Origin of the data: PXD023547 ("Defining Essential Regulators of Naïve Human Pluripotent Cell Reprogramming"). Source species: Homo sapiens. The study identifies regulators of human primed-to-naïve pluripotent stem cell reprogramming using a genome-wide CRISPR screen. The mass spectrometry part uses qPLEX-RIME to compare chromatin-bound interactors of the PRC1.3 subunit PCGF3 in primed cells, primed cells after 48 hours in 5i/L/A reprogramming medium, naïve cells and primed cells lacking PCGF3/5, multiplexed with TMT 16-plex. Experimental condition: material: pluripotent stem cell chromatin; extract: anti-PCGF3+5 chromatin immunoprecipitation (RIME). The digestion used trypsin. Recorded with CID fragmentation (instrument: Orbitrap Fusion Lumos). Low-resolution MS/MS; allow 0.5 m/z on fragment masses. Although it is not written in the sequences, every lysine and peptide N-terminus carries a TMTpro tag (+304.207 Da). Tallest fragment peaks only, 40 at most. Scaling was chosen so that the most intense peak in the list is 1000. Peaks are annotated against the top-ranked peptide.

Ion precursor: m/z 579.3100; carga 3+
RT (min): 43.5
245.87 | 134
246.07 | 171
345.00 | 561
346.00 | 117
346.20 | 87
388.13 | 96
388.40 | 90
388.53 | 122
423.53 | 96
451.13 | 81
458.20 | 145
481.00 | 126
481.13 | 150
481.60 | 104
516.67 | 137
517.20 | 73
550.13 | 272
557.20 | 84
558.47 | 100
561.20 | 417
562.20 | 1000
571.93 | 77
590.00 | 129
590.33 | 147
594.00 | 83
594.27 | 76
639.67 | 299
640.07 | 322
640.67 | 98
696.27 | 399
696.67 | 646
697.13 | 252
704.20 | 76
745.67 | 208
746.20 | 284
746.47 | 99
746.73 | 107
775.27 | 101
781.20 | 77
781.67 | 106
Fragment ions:
| m/z | ion |
|---|---|
| 246.07 | y2 |
| 345.00 | y3 |
| 388.13 | y7(2+) |
| 458.20 | y4 |
| 481.00 | b6(2+) or y9(2+) |
| 516.67 | b7(2+) |
| 550.13 | b2 |
| 557.20 | y5 |
| 590.33 | b8(2+) |
| 594.00 | y11(2+) |
| 640.07 | b9(2+) |
| 696.67 | b10(2+) |
| 704.20 | y6 |
| 746.20 | b11(2+) |
| 775.27 | b4 or y7 |
| 781.20 | b12(2+) |
Assignment: NMPQADAM[Oxidation]VLVAR
Probability: 0.99
Modifications: oxidation on M8
Monoisotopic mass: 1734.9082 Da
Precursor mass error: +0.0 ppm
Explained intensity: 43%
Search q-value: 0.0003
Organism: Homo sapiens
Residues the ladder does not order: N1-M2, P3-D6